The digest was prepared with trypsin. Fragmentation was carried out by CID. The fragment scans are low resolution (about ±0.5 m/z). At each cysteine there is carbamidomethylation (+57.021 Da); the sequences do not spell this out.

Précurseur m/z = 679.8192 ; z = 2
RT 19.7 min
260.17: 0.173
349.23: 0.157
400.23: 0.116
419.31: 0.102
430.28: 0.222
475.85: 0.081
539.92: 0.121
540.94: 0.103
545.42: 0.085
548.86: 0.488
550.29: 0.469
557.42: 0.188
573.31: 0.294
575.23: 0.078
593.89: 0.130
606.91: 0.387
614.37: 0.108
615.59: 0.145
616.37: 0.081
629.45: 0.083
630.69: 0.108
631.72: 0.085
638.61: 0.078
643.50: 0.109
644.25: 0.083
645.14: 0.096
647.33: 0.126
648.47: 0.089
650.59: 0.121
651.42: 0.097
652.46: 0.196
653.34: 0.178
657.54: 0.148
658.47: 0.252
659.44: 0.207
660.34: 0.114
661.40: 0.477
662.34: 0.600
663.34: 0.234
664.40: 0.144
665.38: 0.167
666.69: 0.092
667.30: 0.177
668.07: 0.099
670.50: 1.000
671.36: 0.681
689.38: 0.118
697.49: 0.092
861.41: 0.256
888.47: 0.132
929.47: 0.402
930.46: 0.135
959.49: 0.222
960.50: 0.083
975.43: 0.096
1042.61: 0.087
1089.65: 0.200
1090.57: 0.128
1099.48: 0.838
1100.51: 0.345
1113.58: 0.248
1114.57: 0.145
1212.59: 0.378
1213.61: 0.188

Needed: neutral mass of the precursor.
1357.624 Da, which is the difference m/z − 1.00728 multiplied by 2.

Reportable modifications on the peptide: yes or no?
None.

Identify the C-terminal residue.
Residue: lysine (K).

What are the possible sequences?
MMHANNREDIK
P(correct): 0.99
Alternative assignments: -

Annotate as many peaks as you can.
260.17 y2
400.23 b3
548.86 y9++
550.29 b9++
606.91 b10++
614.37 y10++
670.50 precursor-H2O++
888.47 y7
959.49 y8
960.50 y8 isotope
1099.48 b9
1100.51 b9 isotope
1212.59 b10
1213.61 b10 isotope